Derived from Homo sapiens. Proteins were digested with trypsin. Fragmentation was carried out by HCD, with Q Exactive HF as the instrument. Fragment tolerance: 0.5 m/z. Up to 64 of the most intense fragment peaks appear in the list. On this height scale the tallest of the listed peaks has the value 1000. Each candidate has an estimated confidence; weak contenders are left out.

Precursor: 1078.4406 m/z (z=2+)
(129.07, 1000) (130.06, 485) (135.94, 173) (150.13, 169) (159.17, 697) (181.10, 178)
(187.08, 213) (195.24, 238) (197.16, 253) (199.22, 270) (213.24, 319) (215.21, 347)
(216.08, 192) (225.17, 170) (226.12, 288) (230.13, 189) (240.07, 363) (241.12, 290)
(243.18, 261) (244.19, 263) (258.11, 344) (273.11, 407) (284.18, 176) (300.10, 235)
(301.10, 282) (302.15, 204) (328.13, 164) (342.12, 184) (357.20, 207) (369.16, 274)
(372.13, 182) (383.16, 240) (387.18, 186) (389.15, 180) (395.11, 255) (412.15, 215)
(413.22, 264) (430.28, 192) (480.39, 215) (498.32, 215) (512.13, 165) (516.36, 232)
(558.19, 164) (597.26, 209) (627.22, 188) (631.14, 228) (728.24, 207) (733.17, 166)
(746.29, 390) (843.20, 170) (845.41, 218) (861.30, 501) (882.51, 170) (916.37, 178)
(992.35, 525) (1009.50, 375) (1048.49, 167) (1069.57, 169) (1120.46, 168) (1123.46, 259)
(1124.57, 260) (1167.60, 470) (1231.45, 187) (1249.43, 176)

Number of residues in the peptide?
18 residues long.

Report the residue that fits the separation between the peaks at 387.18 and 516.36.
Subtraction gives 129.18, which matches the residue mass of glutamate (E) (129.04).

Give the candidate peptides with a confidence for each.
KEEEDDDMKELENWAGSM
ID confidence: 0.99

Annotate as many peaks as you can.
150.13 y1+ | 258.11 b2+ | 387.18 b3+ | 516.36 b4+ | 631.14 b5+ | 746.29 b6+ | 861.30 b7+ | 992.35 b8+ | 1120.46 b9+ | 1249.43 b10+ | 240.07 b2-H2O+ | 369.16 b3-H2O+ | 498.32 b4-H2O+ | 728.24 b6-H2O+ | 843.20 b7-H2O+ | 1231.45 b10-H2O+ | 230.13 a2+ | 1069.57 p-H2O++ | 159.17 immonium W